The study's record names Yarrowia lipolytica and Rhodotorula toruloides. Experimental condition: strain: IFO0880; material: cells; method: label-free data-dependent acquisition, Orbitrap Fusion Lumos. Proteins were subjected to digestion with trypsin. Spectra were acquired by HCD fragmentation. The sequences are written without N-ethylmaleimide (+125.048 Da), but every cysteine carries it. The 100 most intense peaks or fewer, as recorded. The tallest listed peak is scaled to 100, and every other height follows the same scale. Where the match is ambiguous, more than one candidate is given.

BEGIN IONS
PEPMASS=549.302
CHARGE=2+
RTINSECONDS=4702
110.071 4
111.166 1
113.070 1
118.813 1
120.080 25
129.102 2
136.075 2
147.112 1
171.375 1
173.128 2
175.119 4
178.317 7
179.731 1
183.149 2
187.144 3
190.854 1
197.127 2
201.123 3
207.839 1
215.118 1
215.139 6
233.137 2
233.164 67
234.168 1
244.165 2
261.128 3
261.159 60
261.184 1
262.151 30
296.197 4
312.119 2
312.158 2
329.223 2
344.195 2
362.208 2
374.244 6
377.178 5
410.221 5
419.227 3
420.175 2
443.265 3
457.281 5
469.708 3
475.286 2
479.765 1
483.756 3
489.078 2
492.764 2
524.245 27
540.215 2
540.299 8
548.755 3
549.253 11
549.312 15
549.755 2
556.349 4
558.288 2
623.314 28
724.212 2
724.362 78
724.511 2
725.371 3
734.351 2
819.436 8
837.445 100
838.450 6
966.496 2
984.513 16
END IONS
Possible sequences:
1) LFLTVFDSR - 0.99
Matched intensity: 85%
Cleavages seen: 8 of 8
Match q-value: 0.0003
Precursor neutral mass: 1096.589 Da
Interpreted peaks: y1 at 175.119 | y2 at 262.151 | y3 at 377.178 | y4 at 524.245 | y5 at 623.314 | y5++ at 312.158 | y6 at 724.362 | y7 at 837.445 | y7++ at 419.227 | y8 at 984.513 | y8++ at 492.764 | b2 at 261.159 | b3 at 374.244 | b4 at 475.286 | y7-H2O at 819.436 | y7-H2O++ at 410.221 | y8-H2O at 966.496 | y8-H2O++ at 483.756 | b4-H2O at 457.281 | b5-H2O at 556.349 | a2 at 233.164 | parent-H2O++ at 540.299 | internal TV-CO at 173.128 | internal LT-CO at 187.144 | internal LT-H2O at 197.127 | internal TV at 201.123 | internal LT at 215.139 | internal FLT-H2O at 344.195 | internal FLT at 362.208 | Imm-F at 120.080 | a2 isotope at 234.168 | y6 isotope at 725.371 | y7 isotope at 838.450